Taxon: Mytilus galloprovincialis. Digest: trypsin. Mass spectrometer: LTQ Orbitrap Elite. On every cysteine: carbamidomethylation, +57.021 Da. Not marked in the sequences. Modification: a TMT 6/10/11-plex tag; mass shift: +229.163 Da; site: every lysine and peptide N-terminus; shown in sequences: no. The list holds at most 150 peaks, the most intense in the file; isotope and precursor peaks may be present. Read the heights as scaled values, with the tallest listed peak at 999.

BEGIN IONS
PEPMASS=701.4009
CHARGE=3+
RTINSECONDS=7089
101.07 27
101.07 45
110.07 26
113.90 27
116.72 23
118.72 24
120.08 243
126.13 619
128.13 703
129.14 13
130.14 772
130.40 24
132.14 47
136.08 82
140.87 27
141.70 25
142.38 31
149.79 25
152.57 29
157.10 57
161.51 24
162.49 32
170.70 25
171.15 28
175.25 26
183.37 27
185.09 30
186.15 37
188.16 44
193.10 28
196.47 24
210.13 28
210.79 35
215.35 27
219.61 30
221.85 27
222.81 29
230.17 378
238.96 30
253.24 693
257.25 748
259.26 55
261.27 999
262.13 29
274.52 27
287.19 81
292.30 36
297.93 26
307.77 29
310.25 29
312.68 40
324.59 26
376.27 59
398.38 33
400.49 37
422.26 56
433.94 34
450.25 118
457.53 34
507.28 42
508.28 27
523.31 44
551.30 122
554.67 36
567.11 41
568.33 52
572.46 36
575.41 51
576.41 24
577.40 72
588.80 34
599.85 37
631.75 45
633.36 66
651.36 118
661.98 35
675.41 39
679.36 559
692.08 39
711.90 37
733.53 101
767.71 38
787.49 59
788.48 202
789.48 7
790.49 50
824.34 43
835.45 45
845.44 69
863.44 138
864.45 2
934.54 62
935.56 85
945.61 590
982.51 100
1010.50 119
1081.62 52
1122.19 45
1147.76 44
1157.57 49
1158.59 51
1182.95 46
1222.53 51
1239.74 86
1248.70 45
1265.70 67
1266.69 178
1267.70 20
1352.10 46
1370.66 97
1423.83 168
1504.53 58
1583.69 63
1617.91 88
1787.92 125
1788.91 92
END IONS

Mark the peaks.
y1 +K (376.27); y2 +K (733.53); y4 +PD (945.61); y6 +FF (1239.74); y8 +PS (1423.83); b1 +G (287.19); b2 +Y (450.25); b3 +T (551.30); b4 +Q (679.36); b6 +PS (863.44); b7 +F (1010.50); b8 +F (1157.57); b6-H2O (845.44); a2 (422.26); a3 (523.31); a4 (651.36); a6 (835.45); immonium Q (101.07); immonium F (120.08); immonium Y (136.08); whole tag (230.17); reporter ion (126.13); reporter ion (128.13); reporter ion (129.14); reporter ion (130.14); b6+i (864.45); b8+i (1158.59)

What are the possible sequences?
GYTQPSFFPDKK [0.99]

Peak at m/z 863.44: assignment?
Peak m/z 863.44 -> b6: the first 6 residues (GYTQPS), charge 1+.